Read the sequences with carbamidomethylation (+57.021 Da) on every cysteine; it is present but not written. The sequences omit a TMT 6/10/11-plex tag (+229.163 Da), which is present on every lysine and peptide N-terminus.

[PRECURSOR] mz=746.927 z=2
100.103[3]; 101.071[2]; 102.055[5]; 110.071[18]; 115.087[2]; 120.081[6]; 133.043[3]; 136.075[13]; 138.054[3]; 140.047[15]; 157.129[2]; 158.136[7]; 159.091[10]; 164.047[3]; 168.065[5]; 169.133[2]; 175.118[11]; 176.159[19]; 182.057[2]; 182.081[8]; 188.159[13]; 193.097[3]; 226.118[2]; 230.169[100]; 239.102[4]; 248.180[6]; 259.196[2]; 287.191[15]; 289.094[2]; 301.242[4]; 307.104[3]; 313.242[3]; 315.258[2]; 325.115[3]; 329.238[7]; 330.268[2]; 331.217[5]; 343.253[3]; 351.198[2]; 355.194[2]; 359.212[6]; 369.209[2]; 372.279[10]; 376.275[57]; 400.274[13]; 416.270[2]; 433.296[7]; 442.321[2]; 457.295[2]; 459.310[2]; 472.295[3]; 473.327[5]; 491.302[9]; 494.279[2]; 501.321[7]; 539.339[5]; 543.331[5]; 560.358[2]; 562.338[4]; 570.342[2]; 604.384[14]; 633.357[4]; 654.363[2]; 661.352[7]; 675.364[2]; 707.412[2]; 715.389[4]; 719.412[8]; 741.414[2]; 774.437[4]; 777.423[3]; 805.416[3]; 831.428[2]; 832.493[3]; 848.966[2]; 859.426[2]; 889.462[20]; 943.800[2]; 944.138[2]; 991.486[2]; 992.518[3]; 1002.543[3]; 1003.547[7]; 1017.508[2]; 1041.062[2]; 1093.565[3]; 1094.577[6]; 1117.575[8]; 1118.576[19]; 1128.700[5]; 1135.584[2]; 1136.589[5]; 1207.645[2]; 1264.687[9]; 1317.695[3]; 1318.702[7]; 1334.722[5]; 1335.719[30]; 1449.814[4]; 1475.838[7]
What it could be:
  GLTCLDIDK	secure, 99%
Modifications: only the fixed ones | Theoretical neutral mass: 1491.8373 Da | Share of listed intensity explained: 43% | Backbone bonds with an ion: 8 of 8 | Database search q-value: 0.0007 | Species: Nematostella vectensis | Precursor neutral mass: 1491.839 Da
Assigned peaks: imm(C(cam)) = 133.043, intact tag = 230.169, a1 = 259.196, b1 = 287.191, a2 = 372.279, y1 = 376.275, b2 = 400.274, a3 = 473.327, y2 = 491.302, b3 = 501.321, y3 = 604.384, a4 = 633.357, b4 = 661.352, y4 = 719.412, b5 = 774.437, y5 = 832.493, b6 = 889.462, y6 = 992.518, b7 = 1002.543, y7 = 1093.565, b8 = 1117.575

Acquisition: The sample under study is from Nematostella vectensis. Sample conditions: material: decellularized mesoglea (extracellular matrix). Proteins were cut into peptides with trypsin. Which instrument? Q Exactive.